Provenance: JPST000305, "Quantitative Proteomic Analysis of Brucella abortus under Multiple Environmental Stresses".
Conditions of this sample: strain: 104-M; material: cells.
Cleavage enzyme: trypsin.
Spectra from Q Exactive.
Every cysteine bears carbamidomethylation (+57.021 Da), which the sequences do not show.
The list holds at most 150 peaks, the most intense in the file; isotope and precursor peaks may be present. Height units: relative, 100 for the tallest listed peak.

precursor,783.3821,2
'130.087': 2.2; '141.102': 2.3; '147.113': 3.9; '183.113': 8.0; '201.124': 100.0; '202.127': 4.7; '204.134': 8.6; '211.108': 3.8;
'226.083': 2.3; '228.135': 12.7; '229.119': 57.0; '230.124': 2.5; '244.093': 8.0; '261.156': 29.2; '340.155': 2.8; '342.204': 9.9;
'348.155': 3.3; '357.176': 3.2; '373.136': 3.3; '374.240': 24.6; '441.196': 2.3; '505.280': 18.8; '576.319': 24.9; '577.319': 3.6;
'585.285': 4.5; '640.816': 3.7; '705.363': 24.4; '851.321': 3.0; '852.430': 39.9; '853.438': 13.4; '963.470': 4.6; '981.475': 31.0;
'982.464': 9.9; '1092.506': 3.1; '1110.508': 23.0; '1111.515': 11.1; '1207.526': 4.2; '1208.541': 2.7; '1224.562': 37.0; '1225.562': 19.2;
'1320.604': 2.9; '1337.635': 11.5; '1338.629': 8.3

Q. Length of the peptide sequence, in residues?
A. A total of 14 residues.

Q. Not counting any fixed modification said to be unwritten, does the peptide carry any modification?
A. No modification to report.

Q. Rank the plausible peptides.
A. DILNEEFEAMLGGK, probability 0.99

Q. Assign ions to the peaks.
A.
201.124  a2
229.119  b2
852.430  y8
1224.562  y11
981.475  y9
261.156  y3
576.319  y6
374.240  y4
705.363  y7
1110.508  y10
1225.562  y11+i
505.280  y5
853.438  y8+i
228.135  internal LN
1337.635  y12
1111.515  y10+i
342.204  b3
204.134  y2
1338.629  y12+i
244.093  internal NE
202.127  a2+i
963.470  y9-H2O
585.285  b5
1207.526  y11-NH3
147.113  y1
211.108  b2-H2O
577.319  y6+i
348.155  internal FEA
373.136  internal NEE
357.176  internal LNE
1092.506  y10-H2O
1320.604  y12-NH3
230.124  b2+i
226.083  internal NE-H2O
130.087  y1-NH3

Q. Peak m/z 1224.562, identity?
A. That peak, m/z 1224.562, is y11: the last 11 residues (NEEFEAMLGGK), charge 1+.